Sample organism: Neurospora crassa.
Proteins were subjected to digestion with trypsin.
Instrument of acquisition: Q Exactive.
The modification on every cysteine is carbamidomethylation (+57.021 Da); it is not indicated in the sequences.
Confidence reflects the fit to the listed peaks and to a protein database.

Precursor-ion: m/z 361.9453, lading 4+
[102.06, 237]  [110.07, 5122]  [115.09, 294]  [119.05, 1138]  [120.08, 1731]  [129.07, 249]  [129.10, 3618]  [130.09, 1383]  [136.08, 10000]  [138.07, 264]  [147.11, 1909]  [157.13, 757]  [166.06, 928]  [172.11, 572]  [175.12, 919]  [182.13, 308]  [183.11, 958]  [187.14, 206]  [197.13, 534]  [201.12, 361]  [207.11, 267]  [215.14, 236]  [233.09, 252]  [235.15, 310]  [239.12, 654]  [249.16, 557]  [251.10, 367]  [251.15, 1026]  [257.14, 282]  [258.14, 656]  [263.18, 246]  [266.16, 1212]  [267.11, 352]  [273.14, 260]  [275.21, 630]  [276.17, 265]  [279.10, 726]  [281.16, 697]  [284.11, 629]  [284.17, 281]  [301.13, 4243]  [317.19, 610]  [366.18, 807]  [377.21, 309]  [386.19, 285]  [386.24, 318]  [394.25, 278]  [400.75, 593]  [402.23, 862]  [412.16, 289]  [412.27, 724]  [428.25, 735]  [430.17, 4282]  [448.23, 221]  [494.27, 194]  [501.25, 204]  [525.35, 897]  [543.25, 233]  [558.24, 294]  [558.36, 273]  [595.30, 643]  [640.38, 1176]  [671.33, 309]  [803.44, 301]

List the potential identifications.
YHEIVYDLHKK
Est. probability: 0.99
Alternatives: none

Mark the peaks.
102.06 Imm-E, 110.07 Imm-H, 129.10 y1-H2O, 130.09 y1-NH3, 136.08 Imm-Y, 147.11 y1, 239.12 internal HE-CO, 251.10 internal YD-CO, 251.15 internal LH, 263.18 y4++, 266.16 internal HK, 267.11 internal HE, 273.14 a2, 275.21 y2, 279.10 internal YD, 301.13 b2, 366.18 internal DLH, 402.23 y6++, 412.16 b3-H2O, 412.27 y3, 430.17 b3, 494.27 internal DLHK, 525.35 y4, 543.25 b4, 640.38 y5, 803.44 y6

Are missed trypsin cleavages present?
1, namely after K10.

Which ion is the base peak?
What appears at m/z 136.08 is Imm-Y, namely the immonium ion of tyrosine.

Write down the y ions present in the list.
y1, y2, y3, y4, y5 and y6.

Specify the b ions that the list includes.
b2, b3 and b4.